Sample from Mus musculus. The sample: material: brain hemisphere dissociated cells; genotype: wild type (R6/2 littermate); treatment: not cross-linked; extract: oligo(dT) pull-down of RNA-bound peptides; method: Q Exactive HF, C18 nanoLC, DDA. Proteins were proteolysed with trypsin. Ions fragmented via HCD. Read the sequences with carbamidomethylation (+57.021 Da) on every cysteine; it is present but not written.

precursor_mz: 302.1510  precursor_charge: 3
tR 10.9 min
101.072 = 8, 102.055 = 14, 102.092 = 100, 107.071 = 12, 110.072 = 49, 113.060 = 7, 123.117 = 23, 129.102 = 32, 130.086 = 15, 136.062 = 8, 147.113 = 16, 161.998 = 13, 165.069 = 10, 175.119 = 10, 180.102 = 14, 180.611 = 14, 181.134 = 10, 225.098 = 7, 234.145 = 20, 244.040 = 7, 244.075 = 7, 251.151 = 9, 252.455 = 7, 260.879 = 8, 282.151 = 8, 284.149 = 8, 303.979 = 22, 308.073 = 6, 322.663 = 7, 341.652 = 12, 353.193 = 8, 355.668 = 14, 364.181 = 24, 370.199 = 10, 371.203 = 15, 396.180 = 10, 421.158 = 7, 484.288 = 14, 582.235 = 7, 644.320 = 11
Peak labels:
- 147.113: y1 +K
- 234.145: y2 +S
- 371.203: y3 +H
- 484.288: y4 +L
- 644.320: y5 +C
- 322.663: y5^2+
- 396.180: y6^2+ +M[+15.9949]
- 421.158: b3 +IM[+15.9949]C
- 129.102: y1-H2O
- 130.086: y1-NH3
- 353.193: y3-H2O
- 364.181: y6-CH4SO^2+
- 110.072: imm(H)
Top hit: IM[+15.9949]CLHSK (0.99)
Modifications: oxidation on M2; Elemental formula: C37H65N11O11S2; Precursor mass error: +0.6 ppm; Bonds covered: 6 of 6; Protein: Calcium/calmodulin-dependent protein kinase kinase 2 (Camkk2, Q8C078); Residues: 395-401; Species: Mus musculus; Neutral mass: 903.431 Da; Order taken from the database: none